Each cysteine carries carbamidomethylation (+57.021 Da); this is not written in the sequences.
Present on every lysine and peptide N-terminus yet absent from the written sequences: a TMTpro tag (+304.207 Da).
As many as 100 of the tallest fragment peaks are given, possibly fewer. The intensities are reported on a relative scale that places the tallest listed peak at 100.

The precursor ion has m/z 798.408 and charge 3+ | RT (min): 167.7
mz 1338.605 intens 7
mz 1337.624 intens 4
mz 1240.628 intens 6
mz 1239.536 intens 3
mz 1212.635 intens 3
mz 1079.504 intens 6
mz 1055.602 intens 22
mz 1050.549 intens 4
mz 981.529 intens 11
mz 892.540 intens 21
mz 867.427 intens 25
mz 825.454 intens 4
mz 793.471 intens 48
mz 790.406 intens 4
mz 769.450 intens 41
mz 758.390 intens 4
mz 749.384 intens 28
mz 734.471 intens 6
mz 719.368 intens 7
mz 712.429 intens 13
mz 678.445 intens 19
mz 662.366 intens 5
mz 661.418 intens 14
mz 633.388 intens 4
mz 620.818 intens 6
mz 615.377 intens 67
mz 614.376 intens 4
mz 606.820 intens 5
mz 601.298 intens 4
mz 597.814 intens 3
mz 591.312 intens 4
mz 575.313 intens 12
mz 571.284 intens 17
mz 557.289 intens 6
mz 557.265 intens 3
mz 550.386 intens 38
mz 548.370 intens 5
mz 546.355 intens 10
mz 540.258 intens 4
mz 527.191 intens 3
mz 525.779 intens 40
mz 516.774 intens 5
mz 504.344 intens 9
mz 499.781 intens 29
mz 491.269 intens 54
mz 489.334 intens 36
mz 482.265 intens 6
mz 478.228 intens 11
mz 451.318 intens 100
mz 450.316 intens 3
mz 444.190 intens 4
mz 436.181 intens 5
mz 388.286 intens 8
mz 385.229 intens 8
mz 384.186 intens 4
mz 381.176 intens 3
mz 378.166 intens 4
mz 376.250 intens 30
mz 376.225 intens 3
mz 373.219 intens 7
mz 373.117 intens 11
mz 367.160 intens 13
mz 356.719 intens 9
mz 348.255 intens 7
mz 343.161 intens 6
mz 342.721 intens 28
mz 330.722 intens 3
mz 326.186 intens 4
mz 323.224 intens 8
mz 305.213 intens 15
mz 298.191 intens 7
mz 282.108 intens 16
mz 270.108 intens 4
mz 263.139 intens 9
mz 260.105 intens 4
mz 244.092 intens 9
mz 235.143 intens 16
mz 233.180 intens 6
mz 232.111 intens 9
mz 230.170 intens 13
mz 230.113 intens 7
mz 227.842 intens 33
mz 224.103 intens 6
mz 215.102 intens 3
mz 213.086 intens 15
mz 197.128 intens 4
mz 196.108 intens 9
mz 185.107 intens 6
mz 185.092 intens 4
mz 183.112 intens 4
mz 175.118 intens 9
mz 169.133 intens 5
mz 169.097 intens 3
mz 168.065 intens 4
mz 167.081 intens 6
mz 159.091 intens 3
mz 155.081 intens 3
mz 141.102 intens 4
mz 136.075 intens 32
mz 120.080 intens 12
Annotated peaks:
- y1 +K, 451.318
- y2 +V, 550.386
- y3 +Q, 678.445
- y4 +D, 793.471
- y5 +V, 892.540
- y6 +Y, 1055.602
- b1 +A, 376.250
- b2 +I, 489.334
- b3 +G, 546.355
- b6 +S[+79.9663]PG, 867.427
- b8 +PD, 1079.504
- b9 +C, 1239.536
- b10 +V, 1338.605
- y3-NH3, 661.418
- b4-H3PO4, 615.377
- b5-H3PO4, 712.429
- b6-H3PO4, 769.450
- b8-H3PO4, 981.529
- b10-H3PO4, 1240.628
- a1, 348.255
- PG internal, 155.081
- PD-CO internal, 185.092
- PD internal, 213.086
- VD internal, 215.102
- CV-CO internal, 232.111
- VY-CO internal, 235.143
- DQ internal, 244.092
- CV internal, 260.105
- VY internal, 263.139
- GPD internal, 270.108
- VDQ internal, 343.161
- PGPD internal, 367.160
- PDC internal, 373.117
- YVD internal, 378.166
- PGPDC internal, 527.191
- imm. Y, 136.075
- cleaved tag, 305.213
Ranking:
1. AIGS[+79.9663]PGPDCVYVDQVK (confidence 99%)
Modifications: phosphorylation on S4
Calculated monoisotopic mass: 2392.1995 Da
Share of listed intensity explained: 55%
Bonds covered: 12 of 15
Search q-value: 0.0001
Species: Homo sapiens
Stretches of unproven order: S4-G6, P7-D8

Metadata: The analysed material came from Homo sapiens. Recorded for this sample: method: TMTpro 18-plex, Orbitrap HCD MS2. The protease here was trypsin. These are HCD spectra.